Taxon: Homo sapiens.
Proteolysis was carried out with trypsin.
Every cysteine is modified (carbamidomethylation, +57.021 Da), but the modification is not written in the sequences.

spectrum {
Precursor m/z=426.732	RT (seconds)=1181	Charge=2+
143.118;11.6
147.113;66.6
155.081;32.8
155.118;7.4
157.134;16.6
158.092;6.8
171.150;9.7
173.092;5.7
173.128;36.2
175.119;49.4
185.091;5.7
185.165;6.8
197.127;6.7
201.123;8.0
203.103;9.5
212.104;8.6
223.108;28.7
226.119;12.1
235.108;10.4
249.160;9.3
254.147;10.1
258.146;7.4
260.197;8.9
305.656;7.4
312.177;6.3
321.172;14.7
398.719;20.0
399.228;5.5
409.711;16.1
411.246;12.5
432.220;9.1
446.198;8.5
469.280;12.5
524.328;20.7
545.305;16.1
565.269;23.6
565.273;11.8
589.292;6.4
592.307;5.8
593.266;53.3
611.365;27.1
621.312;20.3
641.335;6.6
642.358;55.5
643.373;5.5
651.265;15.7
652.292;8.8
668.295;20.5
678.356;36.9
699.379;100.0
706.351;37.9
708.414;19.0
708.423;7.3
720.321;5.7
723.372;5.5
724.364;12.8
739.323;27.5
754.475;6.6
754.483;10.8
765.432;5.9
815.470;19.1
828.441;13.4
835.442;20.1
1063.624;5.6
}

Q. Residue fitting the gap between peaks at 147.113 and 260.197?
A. The two peaks differ by 113.084; this matches leucine or isoleucine (L/I), residue mass 113.084.

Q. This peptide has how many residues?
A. 7 residues in total.

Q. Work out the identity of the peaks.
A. 147.11 [y1] | 260.20 [y2] | 765.43 [y6] | 446.20 [b4] | 593.27 [b5] | 706.35 [b6] | 592.31 [y5-NH3] | 565.27 [a5] | 678.36 [a6]

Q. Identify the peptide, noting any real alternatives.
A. SRDSFLK, probability 90%

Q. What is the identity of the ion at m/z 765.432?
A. The ion y6 accounts for m/z 765.432: the last 6 residues (RDSFLK), charge 1+.

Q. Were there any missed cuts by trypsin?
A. The number of missed sites is 1: after R2.

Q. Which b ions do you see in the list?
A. b4, b5 and b6.

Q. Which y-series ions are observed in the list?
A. y1, y2 and y6.